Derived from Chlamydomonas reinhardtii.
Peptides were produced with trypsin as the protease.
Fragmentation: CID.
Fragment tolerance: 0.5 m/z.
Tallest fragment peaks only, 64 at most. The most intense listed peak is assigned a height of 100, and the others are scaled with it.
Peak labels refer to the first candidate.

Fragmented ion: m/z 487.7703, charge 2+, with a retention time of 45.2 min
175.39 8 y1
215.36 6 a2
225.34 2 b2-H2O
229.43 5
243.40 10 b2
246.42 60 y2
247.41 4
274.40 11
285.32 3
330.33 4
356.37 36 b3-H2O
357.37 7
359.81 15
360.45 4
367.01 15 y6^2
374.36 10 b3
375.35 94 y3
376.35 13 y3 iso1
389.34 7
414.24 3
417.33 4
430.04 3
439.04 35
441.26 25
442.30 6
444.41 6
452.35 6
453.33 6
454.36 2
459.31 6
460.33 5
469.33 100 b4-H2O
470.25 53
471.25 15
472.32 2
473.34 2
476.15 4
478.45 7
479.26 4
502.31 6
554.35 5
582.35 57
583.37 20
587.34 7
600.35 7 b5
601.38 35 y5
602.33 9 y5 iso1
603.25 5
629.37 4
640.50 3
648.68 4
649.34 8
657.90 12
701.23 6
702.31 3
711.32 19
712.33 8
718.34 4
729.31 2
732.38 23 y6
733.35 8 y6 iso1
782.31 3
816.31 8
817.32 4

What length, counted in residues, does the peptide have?
Number of residues: 8.

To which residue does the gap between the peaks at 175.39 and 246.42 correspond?
The residue matching the gap of 71.03 is alanine (A), residue mass 71.04.

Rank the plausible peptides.
ELMLLEAR
Confidence in the match: highly likely
Close rivals: n/a

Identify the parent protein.
Uncharacterized protein (CHLRE_13g588405v5, A0A2K3D100), residues 48 to 55 (not unique: other genes encoding it, 1).